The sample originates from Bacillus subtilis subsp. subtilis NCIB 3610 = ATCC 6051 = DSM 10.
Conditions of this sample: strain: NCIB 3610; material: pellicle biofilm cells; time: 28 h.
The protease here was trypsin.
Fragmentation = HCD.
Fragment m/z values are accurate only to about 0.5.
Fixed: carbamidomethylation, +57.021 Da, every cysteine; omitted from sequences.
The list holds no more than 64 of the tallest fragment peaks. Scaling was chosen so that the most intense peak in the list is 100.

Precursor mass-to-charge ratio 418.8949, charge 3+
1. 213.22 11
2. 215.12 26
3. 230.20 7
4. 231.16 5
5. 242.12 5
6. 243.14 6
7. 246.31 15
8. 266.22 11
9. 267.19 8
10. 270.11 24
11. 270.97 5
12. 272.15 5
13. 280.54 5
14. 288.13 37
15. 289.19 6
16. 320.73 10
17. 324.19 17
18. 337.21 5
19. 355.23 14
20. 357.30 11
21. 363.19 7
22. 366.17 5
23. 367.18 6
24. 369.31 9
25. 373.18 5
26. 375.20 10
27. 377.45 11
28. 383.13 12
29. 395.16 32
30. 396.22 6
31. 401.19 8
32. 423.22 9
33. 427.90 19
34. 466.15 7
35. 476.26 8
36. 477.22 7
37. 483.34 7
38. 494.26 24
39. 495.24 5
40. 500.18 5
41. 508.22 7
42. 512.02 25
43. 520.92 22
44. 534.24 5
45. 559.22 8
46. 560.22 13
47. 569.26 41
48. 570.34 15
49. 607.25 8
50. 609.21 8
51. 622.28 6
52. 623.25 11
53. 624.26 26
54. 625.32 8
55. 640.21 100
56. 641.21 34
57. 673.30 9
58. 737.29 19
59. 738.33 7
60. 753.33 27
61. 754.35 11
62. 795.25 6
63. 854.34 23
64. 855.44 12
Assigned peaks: {"y3 +EVK": 375.20, "y5 +GH": 569.26, "y6 +A": 640.21, "y6^2+": 320.73, "y7 +I": 753.33, "y7^2+": 377.45, "y8 +T": 854.34, "y8^2+": 427.90, "y10^2+ +GE": 520.92, "b2 +TL": 215.12, "b4 +GE": 401.19, "y4-H2O": 494.26, "b4-H2O": 383.13, "y4 or y10-H2O^2+": 512.02, "y5 13C": 570.34, "y6 13C": 641.21, "y7 13C": 754.35, "y8 13C": 855.44}
Best match: TLGETIAGHEVK, probability 99%
Elemental formula: C54H91N15O19
Intensity explained: 49%
Bonds covered: 6 of 11
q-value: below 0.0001
Order not shown by the fragments: T1-L2, G3-E4, G8-H9, E10-K12